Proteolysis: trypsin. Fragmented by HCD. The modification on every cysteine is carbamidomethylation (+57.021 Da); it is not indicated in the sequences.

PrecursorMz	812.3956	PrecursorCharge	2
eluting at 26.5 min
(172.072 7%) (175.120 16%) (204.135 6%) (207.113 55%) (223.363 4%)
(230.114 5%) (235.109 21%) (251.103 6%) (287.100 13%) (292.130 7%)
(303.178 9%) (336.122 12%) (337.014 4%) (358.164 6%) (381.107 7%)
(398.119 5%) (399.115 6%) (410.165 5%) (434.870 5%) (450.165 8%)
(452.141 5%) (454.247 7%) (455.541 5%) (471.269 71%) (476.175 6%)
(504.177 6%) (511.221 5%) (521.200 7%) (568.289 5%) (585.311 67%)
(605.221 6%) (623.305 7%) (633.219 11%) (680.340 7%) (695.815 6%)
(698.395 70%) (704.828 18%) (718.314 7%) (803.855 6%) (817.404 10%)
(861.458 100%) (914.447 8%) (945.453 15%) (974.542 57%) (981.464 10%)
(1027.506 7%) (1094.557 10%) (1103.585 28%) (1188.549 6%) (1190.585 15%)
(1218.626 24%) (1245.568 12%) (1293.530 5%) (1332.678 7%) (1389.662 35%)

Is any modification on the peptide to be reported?
Modifications to report: none.

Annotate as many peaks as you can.
172.072 [internal GN]; 175.120 [y1]; 207.113 [a2]; 235.109 [b2]; 287.100 [internal GND]; 292.130 [b3]; 303.178 [y2]; 358.164 [internal DEL]; 450.165 [internal YGND]; 454.247 [y4-17]; 471.269 [y4]; 504.177 [b5-17]; 521.200 [b5]; 568.289 [y5-17]; 585.311 [y5]; 633.219 [b6-17]; 698.395 [y6]; 861.458 [y7]; 974.542 [y8]; 1103.585 [y9]

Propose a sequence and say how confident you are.
AYGNDELYLNPAQR
Confidence in the match: 99%

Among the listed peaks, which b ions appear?
b2, b3 and b5.

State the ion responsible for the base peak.
That's y7 at m/z 861.458, in other words the last 7 residues (YLNPAQR), charge 1+.